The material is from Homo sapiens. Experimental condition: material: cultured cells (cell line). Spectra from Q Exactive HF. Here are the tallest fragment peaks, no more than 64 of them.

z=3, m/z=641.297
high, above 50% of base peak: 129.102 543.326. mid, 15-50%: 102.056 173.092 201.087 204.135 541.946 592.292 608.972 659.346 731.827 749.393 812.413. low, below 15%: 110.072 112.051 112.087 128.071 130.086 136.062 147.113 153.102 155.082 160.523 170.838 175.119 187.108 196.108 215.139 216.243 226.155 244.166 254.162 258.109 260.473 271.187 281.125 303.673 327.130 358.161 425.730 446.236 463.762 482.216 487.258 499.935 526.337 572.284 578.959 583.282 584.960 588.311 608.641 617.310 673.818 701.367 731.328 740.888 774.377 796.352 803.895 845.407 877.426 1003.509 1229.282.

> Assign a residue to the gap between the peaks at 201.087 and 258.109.
That is a gap of 57.022, so it matches glycine (G) (residue mass 57.021).

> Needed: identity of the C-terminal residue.
The residue is lysine (K).

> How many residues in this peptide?
19 residues long.

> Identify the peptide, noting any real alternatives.
AEGS(+79.97)PNQGKKADAAANQGK
Assignment confidence: 0.99
Alternatives: none close

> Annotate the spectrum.
E immonium at 102.056, y1-18 at 129.102, y1-17 at 130.086, y1 at 147.113, a2 at 173.092, y2-17 at 187.108, b2 at 201.087, y2 at 204.135, b3 at 258.109, b4-98 at 327.130, y4 at 446.236, y10^2+ at 487.258, b12-98^2+ at 583.282, y6 at 588.311, prec-98^3+ at 608.641, prec-98^3+ M+1 at 608.972, y7 at 659.346, y15^2+ at 749.393, y8 at 774.377, y17-98^2+ at 812.413, y9 at 845.407

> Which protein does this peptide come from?
Ribosome-binding protein 1 (RRBP1, Q9P2E9), residues 580 to 598.

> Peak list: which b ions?
b2 and b3.